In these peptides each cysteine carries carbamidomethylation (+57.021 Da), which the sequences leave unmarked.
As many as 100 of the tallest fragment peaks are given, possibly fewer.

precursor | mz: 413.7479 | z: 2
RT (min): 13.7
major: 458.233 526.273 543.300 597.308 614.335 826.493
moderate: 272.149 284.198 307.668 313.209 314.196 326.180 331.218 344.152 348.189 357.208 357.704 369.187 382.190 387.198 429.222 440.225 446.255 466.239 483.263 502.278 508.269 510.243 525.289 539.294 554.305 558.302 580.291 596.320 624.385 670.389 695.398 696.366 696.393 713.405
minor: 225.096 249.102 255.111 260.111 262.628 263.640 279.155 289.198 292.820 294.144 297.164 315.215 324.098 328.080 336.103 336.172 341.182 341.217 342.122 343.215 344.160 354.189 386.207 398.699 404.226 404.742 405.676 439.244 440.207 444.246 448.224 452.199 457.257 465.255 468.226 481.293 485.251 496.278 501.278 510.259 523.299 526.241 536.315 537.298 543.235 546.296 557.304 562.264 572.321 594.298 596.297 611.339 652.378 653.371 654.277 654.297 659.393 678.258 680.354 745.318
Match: LVAPDRR
Conf.: very high, 99%
PTMs: none
Calculated monoisotopic mass: 825.4821 Da
Bond coverage: 6 of 6
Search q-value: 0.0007
Source protein: Proline iminopeptidase (CCNA_01285, A0A0H3C7R9)
Position in protein: 196-202
Precursor neutral mass: 825.481 Da
Peaks accounted for:
263.640  y4-NH3++
272.149  y4++
284.198  b3
307.668  y5++
313.209  y2-H2O
314.196  y2-NH3
331.218  y2
357.208  y6++
369.187  int. PDR
404.742  precursor-H2O++
429.222  y3-NH3
440.225  int. APDR
446.255  y3
496.278  b5
525.289  y4-H2O
526.273  y4-NH3
543.300  y4
596.320  y5-H2O
597.308  y5-NH3
614.335  y5
624.385  a6
652.378  b6
695.398  y6-H2O
696.366  y6-NH3
713.405  y6
826.493  precursor

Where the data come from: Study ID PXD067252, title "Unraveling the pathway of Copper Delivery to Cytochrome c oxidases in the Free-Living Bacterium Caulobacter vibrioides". The biological source of the sample is Caulobacter vibrioides NA1000. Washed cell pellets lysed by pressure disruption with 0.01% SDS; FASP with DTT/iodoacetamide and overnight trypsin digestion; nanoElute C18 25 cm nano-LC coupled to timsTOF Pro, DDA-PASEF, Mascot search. The sample: strain: NA1000; material: whole cells. Digest: trypsin. Note that the instrument was timsTOF Pro.